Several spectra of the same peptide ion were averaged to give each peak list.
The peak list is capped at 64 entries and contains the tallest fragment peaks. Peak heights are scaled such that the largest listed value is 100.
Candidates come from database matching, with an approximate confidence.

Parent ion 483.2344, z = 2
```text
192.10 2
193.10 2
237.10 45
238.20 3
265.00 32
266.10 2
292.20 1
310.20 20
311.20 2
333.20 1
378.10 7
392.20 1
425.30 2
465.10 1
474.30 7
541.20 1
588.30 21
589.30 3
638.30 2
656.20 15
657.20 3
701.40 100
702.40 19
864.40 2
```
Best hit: TYLYDYK (confidence 99%)
Chemical formula: C47H64N8O14 | Calculated monoisotopic mass: 964.4542 Da | Explained intensity: 93% | Cleavages seen: 3 of 6 | Protein: Vitellogenin-3 (Fragments) (VTG3, Q91025) | Order not fixed by the main ion series: T1-Y2, Y4-D5, Y6-K7
Fragment assignments: 310.20 [y2]; 588.30 [y4]; 701.40 [y5]; 265.00 [b2]; 378.10 [b3]; 656.20 [b5]; 237.10 [a2]; 474.30 [p-H2O++]; 589.30 [y4 iso1]; 657.20 [b5 iso1]; 702.40 [y5 iso1]

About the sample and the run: The sample originates from Gallus gallus. Precursor fragmentation: CID. Fragments were measured at unit resolution, so match them within 0.5 m/z.